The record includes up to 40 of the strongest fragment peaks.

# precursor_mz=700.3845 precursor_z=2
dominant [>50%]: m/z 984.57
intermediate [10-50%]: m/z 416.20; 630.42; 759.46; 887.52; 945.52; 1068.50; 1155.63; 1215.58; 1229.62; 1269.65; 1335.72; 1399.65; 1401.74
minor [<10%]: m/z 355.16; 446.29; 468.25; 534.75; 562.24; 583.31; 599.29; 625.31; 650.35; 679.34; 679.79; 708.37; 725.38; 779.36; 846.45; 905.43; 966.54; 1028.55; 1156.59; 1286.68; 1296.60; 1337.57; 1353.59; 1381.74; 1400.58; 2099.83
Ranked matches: {"LMGNPQELASVLK": "near certain, 99%"}
Calculated monoisotopic mass: 1398.7541 Da
Precursor mass error: +0.3 ppm
Share of listed intensity explained: 46%
From protein: Transforming growth factor-beta-induced protein ig-h3 (tgfbi, A0A8K9WX74)
Residues: 550-562
Measured neutral mass: 1398.754 Da
Residues the ladder does not order: G3-N4, L8-A9, S10-K13
Annotation: 984.57 [y9], 1155.63 [y11], 887.52 [y8], 416.20 [b4], 759.46 [y7], 630.42 [y6], 1269.65 [y12-NH3], 355.16 [int PQE], 446.29 [y4], 1286.68 [y12], 468.25 [int PQEL], 966.54 [y9-H2O]

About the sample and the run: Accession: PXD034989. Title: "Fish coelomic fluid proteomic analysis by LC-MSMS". Digest: trypsin. Data acquired on timsTOF Pro.